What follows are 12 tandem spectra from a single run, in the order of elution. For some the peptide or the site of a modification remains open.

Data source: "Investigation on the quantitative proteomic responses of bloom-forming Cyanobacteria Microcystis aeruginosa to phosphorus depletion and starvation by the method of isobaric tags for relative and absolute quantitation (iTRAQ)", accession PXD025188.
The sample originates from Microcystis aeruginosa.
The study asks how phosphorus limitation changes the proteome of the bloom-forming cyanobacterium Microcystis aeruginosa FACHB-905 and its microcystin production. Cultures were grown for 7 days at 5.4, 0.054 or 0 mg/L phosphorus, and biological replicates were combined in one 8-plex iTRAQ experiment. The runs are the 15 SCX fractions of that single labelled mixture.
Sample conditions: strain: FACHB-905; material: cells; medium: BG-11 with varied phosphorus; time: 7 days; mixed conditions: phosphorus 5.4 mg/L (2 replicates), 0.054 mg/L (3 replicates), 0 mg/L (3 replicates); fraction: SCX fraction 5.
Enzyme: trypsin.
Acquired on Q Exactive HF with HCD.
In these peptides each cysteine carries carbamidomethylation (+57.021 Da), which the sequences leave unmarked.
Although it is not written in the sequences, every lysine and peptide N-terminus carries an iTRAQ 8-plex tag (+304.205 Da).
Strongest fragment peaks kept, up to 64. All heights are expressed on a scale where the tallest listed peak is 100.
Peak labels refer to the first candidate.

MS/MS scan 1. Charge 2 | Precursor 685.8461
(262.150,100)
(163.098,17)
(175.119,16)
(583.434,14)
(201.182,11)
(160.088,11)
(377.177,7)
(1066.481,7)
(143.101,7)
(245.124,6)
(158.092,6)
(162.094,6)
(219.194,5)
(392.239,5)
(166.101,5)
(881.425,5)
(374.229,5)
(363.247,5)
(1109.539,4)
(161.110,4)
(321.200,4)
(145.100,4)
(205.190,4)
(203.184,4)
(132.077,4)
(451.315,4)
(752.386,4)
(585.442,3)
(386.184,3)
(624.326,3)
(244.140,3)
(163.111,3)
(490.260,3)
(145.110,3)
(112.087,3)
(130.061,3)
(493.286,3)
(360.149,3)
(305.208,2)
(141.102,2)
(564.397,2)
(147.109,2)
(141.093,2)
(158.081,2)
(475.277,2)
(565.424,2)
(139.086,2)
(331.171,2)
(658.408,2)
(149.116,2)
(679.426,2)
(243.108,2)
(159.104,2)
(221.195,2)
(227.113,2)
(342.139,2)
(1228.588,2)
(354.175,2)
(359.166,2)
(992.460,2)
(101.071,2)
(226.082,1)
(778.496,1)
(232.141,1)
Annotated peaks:
* 101.071 = imm. Q
* 112.087 = imm. R-17
* 158.092 = y1-17
* 175.119 = y1
* 244.140 = y2-18
* 245.124 = y2-17
* 262.150 = y2
* 359.166 = y3-18
* 360.149 = y3-17
* 377.177 = y3
* 392.239 = b1
* 475.277 = b2-18
* 490.260 = y4
* 493.286 = b2
* 624.326 = b3
* 752.386 = b4
* 881.425 = b5
* 1109.539 = b7
Leading candidate: STMQELN[Deamidated]SR
Posterior probability: 0.99

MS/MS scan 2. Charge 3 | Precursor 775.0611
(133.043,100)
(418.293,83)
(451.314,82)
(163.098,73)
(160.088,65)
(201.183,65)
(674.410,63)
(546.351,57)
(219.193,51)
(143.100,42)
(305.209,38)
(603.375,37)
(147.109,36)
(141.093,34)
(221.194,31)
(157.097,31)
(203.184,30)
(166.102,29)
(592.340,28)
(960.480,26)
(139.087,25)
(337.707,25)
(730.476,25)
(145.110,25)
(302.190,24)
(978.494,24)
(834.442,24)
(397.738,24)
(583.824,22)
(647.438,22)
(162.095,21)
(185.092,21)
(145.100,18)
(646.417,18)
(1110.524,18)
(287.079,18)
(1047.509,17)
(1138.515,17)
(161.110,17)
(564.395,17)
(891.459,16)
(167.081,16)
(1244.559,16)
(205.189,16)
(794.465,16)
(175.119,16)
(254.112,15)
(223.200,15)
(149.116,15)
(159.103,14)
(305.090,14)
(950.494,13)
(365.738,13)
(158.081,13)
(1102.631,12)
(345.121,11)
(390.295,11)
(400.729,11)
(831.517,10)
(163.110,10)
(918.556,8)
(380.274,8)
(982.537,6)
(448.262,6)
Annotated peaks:
* 133.043 = imm. C(cam)
* 287.079 = internal CGS-18
* 305.090 = internal CGS
* 305.209 = cleaved tag
* 345.121 = internal SCP
* 390.295 = a1
* 397.738 = y4-18^2+
* 418.293 = b1
* 448.262 = y5-18^2+
* 451.314 = y1
* 546.351 = b2
* 564.395 = y2
* 583.824 = y8-18^2+
* 603.375 = b3
* 646.417 = a4
* 647.438 = y3-18
* 674.410 = b4
* 794.465 = y4-18
* 834.442 = b5
* 891.459 = b6
* 950.494 = a7
* 960.480 = b7-18
* 978.494 = b7
* 982.537 = y6-18
* 1110.524 = a8
* 1138.515 = b8
Leading candidate: LQGACGSCPSSTM[Oxidation]TLK via the M+1 peak
Posterior probability: 0.99

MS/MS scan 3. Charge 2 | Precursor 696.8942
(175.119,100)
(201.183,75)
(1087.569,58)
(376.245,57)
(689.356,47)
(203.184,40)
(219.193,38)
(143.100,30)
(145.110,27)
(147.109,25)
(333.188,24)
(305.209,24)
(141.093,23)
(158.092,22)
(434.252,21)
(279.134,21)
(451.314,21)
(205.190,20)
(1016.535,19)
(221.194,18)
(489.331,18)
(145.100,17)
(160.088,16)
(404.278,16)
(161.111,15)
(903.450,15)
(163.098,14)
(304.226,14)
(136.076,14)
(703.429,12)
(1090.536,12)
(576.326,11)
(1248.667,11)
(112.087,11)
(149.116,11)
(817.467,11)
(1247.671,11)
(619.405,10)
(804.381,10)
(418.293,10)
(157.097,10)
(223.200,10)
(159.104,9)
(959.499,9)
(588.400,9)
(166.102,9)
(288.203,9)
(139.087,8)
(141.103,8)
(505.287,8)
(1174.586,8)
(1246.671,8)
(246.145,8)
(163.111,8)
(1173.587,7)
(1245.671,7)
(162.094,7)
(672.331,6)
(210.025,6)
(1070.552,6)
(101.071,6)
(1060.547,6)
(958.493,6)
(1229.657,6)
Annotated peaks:
* 112.087 = imm. R-17
* 158.092 = y1-17
* 175.119 = y1
* 305.209 = cleaved tag
* 333.188 = y3
* 376.245 = b1
* 489.331 = b2
* 588.400 = b3
* 672.331 = y6-17
* 689.356 = y6
* 703.429 = b4
* 804.381 = y7
* 817.467 = b5
* 903.450 = y8
* 1016.535 = y9
Leading candidate: ALVDNIESAR via the M+1 peak
Posterior probability: 0.99

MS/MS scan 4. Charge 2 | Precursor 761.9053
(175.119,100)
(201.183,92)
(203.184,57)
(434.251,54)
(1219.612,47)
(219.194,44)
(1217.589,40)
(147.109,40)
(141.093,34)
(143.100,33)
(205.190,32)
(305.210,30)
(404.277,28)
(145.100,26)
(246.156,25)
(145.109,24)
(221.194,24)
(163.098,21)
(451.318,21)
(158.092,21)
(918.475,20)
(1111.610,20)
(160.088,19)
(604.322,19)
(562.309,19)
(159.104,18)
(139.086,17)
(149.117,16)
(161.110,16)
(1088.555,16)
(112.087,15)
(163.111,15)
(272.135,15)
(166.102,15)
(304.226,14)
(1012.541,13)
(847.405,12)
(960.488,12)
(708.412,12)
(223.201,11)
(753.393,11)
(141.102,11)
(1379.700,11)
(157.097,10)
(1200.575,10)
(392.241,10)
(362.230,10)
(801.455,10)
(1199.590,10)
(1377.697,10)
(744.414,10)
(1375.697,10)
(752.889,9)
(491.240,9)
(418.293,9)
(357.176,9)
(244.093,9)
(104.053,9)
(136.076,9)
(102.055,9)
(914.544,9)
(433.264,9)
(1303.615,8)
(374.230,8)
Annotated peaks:
* 102.055 = imm. E
* 104.053 = imm. M
* 112.087 = imm. R-17
* 158.092 = y1-17
* 175.119 = y1
* 272.135 = y2-17
* 305.210 = cleaved tag
* 357.176 = internal LNE
* 434.251 = b1
* 491.240 = y4
* 562.309 = b2
* 604.322 = y5
* 752.889 = precursor-17^2+
* 753.393 = precursor-17^2+ isotope
* 847.405 = y7
* 918.475 = b5
* 960.488 = y8
* 1088.555 = y9
Leading candidate: Q[Deamidated]QLNEIMANR via the M+1 peak
Posterior probability: 0.90

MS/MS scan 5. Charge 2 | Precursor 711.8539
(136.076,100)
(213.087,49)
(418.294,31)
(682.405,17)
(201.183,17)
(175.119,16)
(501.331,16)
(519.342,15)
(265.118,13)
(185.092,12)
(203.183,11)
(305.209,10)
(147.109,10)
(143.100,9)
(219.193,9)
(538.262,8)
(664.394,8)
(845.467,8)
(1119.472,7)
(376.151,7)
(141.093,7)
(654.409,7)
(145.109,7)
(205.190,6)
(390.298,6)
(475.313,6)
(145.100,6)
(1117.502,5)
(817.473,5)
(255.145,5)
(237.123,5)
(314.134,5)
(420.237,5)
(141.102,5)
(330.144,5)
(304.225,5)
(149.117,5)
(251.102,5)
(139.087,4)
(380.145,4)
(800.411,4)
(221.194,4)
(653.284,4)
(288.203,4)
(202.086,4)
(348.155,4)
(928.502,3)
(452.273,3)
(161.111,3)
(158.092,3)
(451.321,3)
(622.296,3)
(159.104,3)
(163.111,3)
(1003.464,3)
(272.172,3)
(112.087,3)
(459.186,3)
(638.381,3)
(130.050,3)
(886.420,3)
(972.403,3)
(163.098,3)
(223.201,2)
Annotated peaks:
* 112.087 = imm. R-17
* 136.076 = imm. Y
* 158.092 = y1-17
* 175.119 = y1
* 255.145 = y2-17
* 272.172 = y2
* 420.237 = b1
* 622.296 = b3
* 800.411 = y6
* 1003.464 = b6
Leading candidate: DSDFYAFPR via the M+1 peak
Posterior probability: 0.60

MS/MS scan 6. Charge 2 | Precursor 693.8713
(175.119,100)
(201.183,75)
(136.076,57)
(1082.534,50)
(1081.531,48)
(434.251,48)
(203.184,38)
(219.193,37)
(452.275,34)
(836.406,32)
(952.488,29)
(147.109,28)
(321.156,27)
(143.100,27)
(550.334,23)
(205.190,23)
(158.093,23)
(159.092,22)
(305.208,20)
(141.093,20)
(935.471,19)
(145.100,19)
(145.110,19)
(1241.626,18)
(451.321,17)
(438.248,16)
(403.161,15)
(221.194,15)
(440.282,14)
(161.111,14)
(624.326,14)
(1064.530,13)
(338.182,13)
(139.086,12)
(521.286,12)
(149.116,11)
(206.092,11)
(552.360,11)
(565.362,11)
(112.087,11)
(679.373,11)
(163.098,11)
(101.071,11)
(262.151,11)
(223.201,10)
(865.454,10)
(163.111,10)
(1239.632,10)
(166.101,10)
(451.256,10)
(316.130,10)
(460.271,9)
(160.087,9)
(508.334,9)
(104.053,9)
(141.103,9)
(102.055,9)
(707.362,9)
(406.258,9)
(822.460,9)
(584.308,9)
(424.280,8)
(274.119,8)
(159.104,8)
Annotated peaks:
* 102.055 = imm. E
* 112.087 = imm. R-17
* 136.076 = imm. Y
* 158.093 = y1-17
* 159.092 = imm. W
* 175.119 = y1
* 321.156 = y2-17
* 338.182 = y2
* 403.161 = internal SWE
* 406.258 = a1
* 434.251 = b1
* 521.286 = b2
* 550.334 = y4
* 679.373 = y5
* 707.362 = b3
* 836.406 = b4
* 865.454 = y6
* 935.471 = b5
* 952.488 = y7
Leading candidate: ESWEVIYR via the M+1 peak
Posterior probability: 0.99

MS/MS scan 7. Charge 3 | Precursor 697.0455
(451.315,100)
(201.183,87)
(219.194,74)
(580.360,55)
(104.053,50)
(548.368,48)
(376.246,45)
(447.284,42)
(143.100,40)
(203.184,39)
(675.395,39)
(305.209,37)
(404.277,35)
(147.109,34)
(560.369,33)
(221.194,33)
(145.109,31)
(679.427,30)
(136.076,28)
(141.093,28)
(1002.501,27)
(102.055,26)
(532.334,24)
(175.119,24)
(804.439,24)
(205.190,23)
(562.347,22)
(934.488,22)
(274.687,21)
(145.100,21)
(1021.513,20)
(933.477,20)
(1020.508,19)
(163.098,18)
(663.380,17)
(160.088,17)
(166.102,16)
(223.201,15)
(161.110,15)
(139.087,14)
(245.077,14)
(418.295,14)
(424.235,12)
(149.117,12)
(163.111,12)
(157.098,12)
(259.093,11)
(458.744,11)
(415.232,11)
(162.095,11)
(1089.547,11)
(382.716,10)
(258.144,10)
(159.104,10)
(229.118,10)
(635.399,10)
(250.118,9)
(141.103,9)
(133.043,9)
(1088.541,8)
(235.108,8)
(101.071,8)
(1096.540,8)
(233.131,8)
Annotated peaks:
* 102.055 = imm. E
* 104.053 = imm. M
* 258.144 = internal SGL
* 305.209 = cleaved tag
* 376.246 = b1
* 447.284 = b2
* 451.315 = y1
* 560.369 = b3
* 562.347 = y2-18
* 580.360 = y2
* 675.395 = b4
* 679.427 = y3
* 804.439 = b5
* 933.477 = b6
* 934.488 = b6 isotope
* 1002.501 = b7-18
* 1020.508 = b7
* 1021.513 = b7 isotope
Leading candidate: AAIDEESMSGLVEK via the M+2 peak
Posterior probability: 0.99

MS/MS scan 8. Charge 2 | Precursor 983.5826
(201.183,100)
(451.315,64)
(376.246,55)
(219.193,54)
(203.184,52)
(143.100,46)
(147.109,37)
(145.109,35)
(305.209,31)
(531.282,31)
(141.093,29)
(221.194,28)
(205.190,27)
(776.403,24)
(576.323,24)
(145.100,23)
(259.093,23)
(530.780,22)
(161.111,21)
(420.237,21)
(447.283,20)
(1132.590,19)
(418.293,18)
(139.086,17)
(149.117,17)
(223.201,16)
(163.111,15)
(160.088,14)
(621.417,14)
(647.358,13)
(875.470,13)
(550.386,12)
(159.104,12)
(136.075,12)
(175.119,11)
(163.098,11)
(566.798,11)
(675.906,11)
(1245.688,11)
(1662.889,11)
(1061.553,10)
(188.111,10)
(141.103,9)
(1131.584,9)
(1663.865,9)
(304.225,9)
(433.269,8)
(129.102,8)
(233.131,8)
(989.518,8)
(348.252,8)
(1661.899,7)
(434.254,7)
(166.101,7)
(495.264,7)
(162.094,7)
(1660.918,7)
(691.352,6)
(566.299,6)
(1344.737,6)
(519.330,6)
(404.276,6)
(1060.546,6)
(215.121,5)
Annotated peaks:
* 305.209 = cleaved tag
* 348.252 = a1
* 376.246 = b1
* 447.283 = b2
* 451.315 = y1
* 550.386 = y2
* 576.323 = b3
* 621.417 = y3
* 647.358 = b4
* 776.403 = b5
* 875.470 = b6
* 989.518 = b7
* 1060.546 = b8
* 1061.553 = b8 isotope
* 1131.584 = b9
* 1132.590 = b9 isotope
Leading candidate: AAEAEVNAALVAVK via the M+2 peak
Posterior probability: 0.99

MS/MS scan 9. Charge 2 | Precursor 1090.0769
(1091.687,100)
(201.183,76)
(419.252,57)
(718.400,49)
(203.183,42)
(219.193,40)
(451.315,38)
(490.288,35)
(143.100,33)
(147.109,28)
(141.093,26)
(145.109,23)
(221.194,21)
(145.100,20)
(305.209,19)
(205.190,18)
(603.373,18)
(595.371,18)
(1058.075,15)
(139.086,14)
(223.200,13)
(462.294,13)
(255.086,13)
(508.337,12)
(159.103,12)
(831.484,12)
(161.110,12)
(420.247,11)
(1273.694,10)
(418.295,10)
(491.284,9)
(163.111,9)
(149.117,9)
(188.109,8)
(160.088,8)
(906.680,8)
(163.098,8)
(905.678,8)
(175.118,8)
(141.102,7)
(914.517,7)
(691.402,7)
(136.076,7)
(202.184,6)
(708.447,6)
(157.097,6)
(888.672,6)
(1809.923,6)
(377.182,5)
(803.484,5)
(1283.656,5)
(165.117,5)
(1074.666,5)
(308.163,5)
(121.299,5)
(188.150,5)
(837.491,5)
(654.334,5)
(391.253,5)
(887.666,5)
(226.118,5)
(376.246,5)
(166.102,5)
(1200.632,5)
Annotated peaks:
* 305.209 = cleaved tag
* 391.253 = a1
* 419.252 = b1
* 451.315 = y1
* 462.294 = a2
* 490.288 = b2
* 508.337 = y2
* 595.371 = y3
* 603.373 = b3
* 708.447 = y4
* 718.400 = b4
* 803.484 = a5
* 831.484 = b5
* 837.491 = y5
* 914.517 = b6-64
* 1200.632 = y8
Leading candidate: NALDLM[Oxidation]SFEELSGK via the M+1 peak
Posterior probability: 0.99

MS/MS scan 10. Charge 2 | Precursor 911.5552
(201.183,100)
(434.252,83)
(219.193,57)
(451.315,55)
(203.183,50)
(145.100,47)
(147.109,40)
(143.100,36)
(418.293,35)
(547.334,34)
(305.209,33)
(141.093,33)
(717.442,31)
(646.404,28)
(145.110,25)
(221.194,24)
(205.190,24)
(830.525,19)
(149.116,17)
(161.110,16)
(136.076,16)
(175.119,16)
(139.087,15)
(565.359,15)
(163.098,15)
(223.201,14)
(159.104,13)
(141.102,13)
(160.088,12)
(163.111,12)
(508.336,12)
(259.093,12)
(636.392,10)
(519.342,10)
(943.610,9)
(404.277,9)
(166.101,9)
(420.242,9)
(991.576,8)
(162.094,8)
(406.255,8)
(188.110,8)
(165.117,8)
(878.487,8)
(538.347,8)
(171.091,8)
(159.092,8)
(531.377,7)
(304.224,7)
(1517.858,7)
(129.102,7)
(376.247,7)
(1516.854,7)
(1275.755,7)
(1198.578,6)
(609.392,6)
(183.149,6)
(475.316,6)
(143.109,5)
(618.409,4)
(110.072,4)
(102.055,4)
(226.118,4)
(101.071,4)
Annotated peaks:
* 101.071 = imm. Q
* 102.055 = imm. E
* 305.209 = cleaved tag
* 406.255 = a1
* 434.252 = b1
* 451.315 = y1
* 508.336 = y2
* 519.342 = a2
* 547.334 = b2
* 565.359 = y3
* 618.409 = a3
* 636.392 = y4
* 646.404 = b3
* 717.442 = b4
* 830.525 = b5
* 878.487 = y6
* 943.610 = b6
* 991.576 = y7
Leading candidate: EIVALINQAGGK via the M+1 peak
Posterior probability: 0.99

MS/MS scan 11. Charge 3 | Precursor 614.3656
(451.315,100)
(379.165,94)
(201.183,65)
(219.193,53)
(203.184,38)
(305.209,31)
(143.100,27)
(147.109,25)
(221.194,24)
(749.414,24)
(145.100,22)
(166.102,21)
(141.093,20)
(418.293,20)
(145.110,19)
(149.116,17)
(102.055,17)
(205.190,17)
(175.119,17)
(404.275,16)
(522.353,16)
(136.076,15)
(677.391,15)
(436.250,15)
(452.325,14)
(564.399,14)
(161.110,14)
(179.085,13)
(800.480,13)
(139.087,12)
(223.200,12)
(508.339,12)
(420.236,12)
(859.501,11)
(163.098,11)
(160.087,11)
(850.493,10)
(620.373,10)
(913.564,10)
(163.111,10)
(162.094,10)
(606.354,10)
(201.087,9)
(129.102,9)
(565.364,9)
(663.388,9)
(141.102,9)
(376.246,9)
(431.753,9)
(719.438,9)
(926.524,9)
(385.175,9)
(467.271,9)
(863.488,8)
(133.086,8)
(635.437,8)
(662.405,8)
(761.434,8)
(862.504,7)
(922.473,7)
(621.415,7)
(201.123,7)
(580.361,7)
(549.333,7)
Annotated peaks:
* 102.055 = imm. E
* 305.209 = cleaved tag
* 436.250 = b1
* 451.315 = y1
* 522.353 = y2
* 549.333 = b2
* 620.373 = b3
* 635.437 = y3
* 749.414 = b4
* 862.504 = b5
Leading candidate: MLAELAAAEIAK via the M+2 peak
Posterior probability: 0.99

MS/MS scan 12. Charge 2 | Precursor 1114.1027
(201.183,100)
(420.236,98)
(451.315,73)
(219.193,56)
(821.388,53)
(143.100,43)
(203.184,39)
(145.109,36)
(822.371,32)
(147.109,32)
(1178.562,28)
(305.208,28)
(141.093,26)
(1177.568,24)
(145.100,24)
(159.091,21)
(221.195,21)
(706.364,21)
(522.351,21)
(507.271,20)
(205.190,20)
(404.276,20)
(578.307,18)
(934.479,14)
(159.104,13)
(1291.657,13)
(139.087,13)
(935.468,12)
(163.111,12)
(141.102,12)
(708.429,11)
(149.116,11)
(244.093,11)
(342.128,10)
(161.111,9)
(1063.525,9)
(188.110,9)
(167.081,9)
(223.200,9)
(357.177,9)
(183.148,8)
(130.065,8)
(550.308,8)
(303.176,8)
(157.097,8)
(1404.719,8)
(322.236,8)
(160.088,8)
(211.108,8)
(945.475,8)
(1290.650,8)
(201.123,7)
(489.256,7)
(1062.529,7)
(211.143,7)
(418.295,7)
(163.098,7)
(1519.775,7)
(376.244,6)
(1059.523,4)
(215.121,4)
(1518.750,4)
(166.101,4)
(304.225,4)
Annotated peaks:
* 159.091 = imm. W
* 305.208 = cleaved tag
* 357.177 = internal QDL
* 420.236 = b1
* 451.315 = y1
* 489.256 = b2-18
* 507.271 = b2
* 522.351 = y2
* 550.308 = a3
* 578.307 = b3
* 706.364 = b4
* 708.429 = y3
* 821.388 = b5
* 934.479 = b6
* 1062.529 = b7
* 1063.525 = b7 isotope
* 1177.568 = b8
* 1178.562 = b8 isotope
* 1290.650 = b9
* 1291.657 = b9 isotope
Leading candidate: DSAQDLQDLINWAK via the M+2 peak
Posterior probability: 0.70
Close rivals: DSAQDLQDLIN[Deamidated]WAK via the M+1 peak (0.30)